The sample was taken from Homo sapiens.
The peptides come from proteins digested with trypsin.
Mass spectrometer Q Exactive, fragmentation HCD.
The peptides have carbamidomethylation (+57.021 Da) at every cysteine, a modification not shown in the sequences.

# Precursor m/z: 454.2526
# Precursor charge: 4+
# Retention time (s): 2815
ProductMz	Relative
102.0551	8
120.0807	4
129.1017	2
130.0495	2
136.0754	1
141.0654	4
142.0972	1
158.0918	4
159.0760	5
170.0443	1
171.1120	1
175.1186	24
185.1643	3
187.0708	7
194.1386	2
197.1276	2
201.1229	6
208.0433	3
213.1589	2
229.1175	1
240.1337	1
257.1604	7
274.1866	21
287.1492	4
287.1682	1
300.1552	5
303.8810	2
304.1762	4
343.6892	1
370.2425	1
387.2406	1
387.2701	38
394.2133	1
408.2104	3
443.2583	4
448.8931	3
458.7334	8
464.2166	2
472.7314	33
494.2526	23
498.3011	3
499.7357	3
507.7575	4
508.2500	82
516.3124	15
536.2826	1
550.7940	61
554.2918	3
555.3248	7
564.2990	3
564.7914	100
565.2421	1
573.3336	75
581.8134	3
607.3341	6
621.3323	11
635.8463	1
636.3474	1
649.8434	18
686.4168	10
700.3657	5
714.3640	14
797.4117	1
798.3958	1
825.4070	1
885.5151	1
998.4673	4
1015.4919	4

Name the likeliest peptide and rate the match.
FRPREEEALLGEIVR, 99%

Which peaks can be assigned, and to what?
- E immonium, 102.06
- F immonium, 120.08
- y1-17, 158.09
- internal GE-28, 159.08
- internal LG, 171.11
- y1, 175.12
- internal IV-28, 185.16
- internal GE, 187.07
- y3^2+, 194.14
- internal IV, 213.16
- y2-17, 257.16
- y2, 274.19
- b2-17, 287.15
- y5^2+, 287.17
- internal LGE, 300.16
- b2, 304.18
- b5^2+, 343.69
- y3-17, 370.24
- y3, 387.27
- b6^2+, 408.21
- b7-17^2+, 464.22
- b7^2+, 472.73
- y4-18, 498.30
- b8-17^2+, 499.74
- b8^2+, 508.25
- y4, 516.31
- y5-18, 555.32
- b9^2+, 564.79
- y5, 573.33
- b10^2+, 621.33
- b11^2+, 649.84
- y6, 686.42
- b12^2+, 714.36
- b8-17, 998.47
- b8, 1015.49

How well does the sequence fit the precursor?
The mass error is -1.8 ppm, as the calculated m/z is 454.2534.

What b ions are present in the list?
b2, b5, b6, b7, b8, b9, b10, b11 and b12.